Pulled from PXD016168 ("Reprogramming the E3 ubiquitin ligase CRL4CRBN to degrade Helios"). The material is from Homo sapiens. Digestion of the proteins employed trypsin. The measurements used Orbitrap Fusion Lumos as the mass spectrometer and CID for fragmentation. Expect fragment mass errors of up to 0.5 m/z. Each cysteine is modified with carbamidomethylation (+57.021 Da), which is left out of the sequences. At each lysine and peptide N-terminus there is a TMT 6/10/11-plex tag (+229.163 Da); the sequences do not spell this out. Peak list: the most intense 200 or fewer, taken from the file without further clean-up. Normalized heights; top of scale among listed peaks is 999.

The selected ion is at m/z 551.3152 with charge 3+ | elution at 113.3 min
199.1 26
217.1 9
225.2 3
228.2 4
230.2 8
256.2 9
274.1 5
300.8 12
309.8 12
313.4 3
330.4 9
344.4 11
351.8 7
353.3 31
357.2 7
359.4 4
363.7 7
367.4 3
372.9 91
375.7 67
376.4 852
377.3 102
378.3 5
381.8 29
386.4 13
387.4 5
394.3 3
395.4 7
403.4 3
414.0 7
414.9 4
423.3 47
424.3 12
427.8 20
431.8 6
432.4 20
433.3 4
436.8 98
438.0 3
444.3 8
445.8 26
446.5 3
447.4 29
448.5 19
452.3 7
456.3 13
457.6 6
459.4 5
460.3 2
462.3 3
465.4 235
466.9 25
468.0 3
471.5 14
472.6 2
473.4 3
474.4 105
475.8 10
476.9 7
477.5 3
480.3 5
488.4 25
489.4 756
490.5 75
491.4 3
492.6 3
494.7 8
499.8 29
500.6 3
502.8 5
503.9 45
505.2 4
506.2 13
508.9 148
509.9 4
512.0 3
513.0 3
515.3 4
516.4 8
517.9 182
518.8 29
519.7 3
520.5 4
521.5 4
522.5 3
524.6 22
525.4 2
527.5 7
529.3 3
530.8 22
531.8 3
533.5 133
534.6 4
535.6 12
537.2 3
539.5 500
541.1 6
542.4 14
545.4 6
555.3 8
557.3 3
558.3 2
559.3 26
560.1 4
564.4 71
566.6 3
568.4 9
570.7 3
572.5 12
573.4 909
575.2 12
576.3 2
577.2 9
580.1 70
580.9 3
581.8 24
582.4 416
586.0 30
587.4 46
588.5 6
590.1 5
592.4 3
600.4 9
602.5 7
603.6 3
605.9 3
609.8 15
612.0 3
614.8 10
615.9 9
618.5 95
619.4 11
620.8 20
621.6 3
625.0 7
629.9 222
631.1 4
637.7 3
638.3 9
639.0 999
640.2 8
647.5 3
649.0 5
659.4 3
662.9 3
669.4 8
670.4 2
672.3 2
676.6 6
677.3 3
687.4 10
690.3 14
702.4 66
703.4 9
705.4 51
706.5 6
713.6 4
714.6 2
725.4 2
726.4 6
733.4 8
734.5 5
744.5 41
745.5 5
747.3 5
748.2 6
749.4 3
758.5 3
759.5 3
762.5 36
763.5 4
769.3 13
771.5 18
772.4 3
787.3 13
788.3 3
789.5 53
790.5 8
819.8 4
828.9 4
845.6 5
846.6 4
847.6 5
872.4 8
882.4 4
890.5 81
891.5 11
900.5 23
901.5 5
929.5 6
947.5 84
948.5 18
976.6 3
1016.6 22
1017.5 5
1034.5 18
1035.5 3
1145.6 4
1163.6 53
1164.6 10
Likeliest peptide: FPLDSTGSELK
Posterior probability: 99%
Other candidates: -
Chemical formula: C69[13C]8H124N14[15N]2O23; Calculated mass: 1650.9234 Da; Precursor mass error: +0.2 ppm; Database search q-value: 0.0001; Protein match: Ubiquitin domain-containing protein UBFD1 (UBFD1, O14562); Taxon: Homo sapiens; Order taken from the database: F1-L3
Fragment annotation:
353.3 y4++
372.9 y5-H2O++
376.4 y1+
381.8 y5++
423.3 y6-H2O++
432.4 y6++
436.8 b6-H2O++
445.8 b6++
465.4 b7-H2O++
466.9 y7-H2O++
474.4 b2+ or b7++
489.4 y2+
490.5 y2+ isotope
508.9 b8-H2O++
517.9 b8++
533.5 y8++
573.4 b9-H2O++
582.4 b9++
587.4 b3+
588.5 b3+ isotope
618.5 y3+
619.4 y3+ isotope
702.4 b4+
703.4 b4+ isotope
705.4 y4+
706.5 y4+ isotope
744.5 y5-H2O+
745.5 y5-H2O+ isotope
762.5 y5+
763.5 y5+ isotope
789.5 b5+
790.5 b5+ isotope
890.5 b6+
891.5 b6+ isotope
947.5 b7+
948.5 b7+ isotope
1016.6 b8-H2O+
1017.5 b8-H2O+ isotope
1163.6 b9+
1164.6 b9+ isotope